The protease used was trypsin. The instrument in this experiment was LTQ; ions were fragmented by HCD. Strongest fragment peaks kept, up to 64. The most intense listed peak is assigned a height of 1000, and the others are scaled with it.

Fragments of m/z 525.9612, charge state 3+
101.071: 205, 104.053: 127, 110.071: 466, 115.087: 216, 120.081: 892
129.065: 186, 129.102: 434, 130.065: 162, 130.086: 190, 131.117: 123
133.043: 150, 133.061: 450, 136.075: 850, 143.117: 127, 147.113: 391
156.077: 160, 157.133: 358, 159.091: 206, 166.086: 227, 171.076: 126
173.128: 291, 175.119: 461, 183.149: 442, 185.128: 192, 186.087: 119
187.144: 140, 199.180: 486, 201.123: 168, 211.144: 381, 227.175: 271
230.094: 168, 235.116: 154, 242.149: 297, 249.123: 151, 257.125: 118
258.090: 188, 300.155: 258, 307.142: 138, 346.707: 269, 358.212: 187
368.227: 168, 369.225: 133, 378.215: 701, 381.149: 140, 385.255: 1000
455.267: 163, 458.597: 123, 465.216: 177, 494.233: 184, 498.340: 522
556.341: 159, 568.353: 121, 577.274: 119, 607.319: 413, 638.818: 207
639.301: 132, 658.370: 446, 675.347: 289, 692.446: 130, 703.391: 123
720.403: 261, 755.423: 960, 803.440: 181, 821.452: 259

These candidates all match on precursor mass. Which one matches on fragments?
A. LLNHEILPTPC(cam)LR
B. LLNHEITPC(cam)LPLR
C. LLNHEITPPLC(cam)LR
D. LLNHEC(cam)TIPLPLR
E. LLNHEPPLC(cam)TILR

(B)
Matched b and y ions by option: 5 for A, 11 for B, 9 for C, 6 for D and 4 for E.

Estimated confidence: near certain, 99%
Fragment assignments:
110.071,imm. H
133.043,imm. C(cam)
175.119,y1
199.180,a2
227.175,b2
368.227,y3-17
378.215,y6^2+
381.149,int NHE
385.255,y3
494.233,int LNHE
498.340,y4
607.319,b5
658.370,y5
675.347,y11^2+
720.403,b6
755.423,y6
803.440,b7-18
821.452,b7